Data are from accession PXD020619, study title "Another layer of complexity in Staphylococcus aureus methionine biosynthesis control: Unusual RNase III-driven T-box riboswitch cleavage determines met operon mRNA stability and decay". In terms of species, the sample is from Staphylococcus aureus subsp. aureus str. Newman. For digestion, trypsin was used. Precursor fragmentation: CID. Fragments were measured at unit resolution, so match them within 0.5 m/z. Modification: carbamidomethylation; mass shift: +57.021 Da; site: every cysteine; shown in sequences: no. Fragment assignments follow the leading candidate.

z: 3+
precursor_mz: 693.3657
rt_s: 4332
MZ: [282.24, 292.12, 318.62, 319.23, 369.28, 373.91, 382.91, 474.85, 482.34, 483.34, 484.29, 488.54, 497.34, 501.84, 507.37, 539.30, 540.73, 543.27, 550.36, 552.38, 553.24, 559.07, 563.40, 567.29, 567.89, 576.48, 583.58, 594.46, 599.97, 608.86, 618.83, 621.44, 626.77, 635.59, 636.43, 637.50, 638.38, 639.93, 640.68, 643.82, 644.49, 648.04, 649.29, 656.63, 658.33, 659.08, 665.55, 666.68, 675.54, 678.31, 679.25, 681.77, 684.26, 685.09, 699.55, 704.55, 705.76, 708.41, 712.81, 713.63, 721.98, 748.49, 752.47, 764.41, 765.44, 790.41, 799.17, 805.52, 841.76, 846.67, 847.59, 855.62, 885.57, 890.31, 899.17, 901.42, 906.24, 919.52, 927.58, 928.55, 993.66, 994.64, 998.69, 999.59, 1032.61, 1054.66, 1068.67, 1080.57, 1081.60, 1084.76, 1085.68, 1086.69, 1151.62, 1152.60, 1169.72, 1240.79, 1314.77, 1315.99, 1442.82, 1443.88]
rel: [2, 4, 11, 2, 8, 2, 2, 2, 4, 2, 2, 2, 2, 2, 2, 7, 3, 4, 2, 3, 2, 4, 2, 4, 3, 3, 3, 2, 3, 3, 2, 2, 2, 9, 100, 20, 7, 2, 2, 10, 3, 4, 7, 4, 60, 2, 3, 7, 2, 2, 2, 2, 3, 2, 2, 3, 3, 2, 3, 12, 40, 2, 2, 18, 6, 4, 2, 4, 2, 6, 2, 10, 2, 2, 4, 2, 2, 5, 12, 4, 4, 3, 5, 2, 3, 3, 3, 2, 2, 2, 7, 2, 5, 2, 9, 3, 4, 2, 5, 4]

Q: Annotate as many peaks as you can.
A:
482.34,y4
539.30,y5 +G
636.43,y6 +P
318.62,y6(2+)
764.41,y7 +Q
927.58,y8 +Y
998.69,y9 +A
1085.68,y10 +S
599.97,y11(2+) +L
752.47,b6
993.66,b8 +QL
1080.57,b9 +S
1151.62,b10 +A
576.48,b10(2+)
1314.77,b11 +Y
658.33,b11(2+)
1442.82,b12 +Q
721.98,b12(2+)
855.62,b15(2+) +PGL
899.17,b16(2+) +S
643.82,y17-18(3+)
507.37,b4-18
713.63,b12-17(2+)
637.50,y6 13C
765.44,y7 13C
928.55,y8 13C
994.64,b8 13C
999.59,y9 13C
1081.60,b9 13C
1086.69,y10 13C
1152.60,b10 13C
1443.88,b12 13C

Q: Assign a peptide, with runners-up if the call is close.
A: MK(+8)EQLNQLSAYQPGLSPR(+10) - 0.99